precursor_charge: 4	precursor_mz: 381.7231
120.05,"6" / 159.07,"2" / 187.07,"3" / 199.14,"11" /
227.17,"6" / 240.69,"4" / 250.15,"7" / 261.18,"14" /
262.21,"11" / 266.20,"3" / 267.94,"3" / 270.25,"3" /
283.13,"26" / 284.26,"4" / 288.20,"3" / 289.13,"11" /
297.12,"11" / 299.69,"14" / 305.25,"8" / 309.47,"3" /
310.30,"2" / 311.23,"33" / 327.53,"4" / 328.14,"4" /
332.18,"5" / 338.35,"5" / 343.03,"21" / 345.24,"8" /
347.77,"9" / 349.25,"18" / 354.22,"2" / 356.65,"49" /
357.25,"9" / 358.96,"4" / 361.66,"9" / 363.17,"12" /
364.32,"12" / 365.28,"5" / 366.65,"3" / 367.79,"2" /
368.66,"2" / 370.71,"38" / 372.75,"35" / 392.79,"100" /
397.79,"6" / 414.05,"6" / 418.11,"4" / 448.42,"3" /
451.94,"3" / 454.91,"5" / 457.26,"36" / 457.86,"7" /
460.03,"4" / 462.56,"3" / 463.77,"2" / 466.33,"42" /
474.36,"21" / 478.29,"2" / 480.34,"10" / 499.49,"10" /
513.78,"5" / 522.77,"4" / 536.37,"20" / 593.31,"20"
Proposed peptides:
1. GAHVDLFSVVPVKR (0.99)
Mods: none
Backbone bonds with an ion: 5 of 13
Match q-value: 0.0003
Species: Staphylococcus aureus
Precursor neutral mass: 1522.863 Da
Identified fragments:
y7^2	392.79
y8^2 or y12^3	466.33
b7^2	370.71
b6	593.31
y9^3 or y6^2	349.25
y4	499.49
b5	480.34
b3	266.20

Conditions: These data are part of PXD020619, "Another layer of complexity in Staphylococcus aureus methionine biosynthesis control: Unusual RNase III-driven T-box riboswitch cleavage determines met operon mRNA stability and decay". This sample is of Staphylococcus aureus subsp. aureus str. Newman origin. The peptides result from digestion with trypsin. MS/MS fragmentation: CID. MS2 resolution: low (0.5 m/z tolerance).